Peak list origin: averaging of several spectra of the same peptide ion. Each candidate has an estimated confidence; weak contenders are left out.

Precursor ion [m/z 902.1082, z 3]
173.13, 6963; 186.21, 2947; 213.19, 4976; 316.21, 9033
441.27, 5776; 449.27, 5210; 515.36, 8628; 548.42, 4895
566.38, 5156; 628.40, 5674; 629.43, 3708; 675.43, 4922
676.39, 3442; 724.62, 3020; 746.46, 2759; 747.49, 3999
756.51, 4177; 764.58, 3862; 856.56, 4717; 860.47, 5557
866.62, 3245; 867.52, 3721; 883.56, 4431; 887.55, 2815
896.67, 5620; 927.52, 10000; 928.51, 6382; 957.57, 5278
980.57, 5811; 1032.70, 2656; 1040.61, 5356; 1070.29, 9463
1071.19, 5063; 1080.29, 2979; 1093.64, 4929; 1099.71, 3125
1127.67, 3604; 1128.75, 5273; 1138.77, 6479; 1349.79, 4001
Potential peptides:
* SLDIHGDEILYVGDHIYTDVSQSK | almost certain
Modifications: none
Chemical formula: C119H182N30O42
Calculated mass: 2703.3028 Da
Matched intensity: 54%
Bonds covered: 11 of 23
Interpreted peaks: {"173.13": "a2", "316.21": "b3", "449.27": "y4", "548.42": "y5", "566.38": "b5", "675.43": "y12^2+", "746.46": "y7-H2O", "764.58": "b14^2+ or y7", "867.52": "b8", "927.52": "y8", "928.51": "y8 13C", "980.57": "b9", "1032.70": "y18-H2O^2+", "1040.61": "y9", "1070.29": "y19^2+", "1093.64": "b10", "1128.75": "b20^2+", "1138.77": "y20^2+", "1349.79": "y12"}

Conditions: Sample source (organism): Zea mays. Precursor fragmentation: HCD. Fragment tolerance: 0.5 m/z.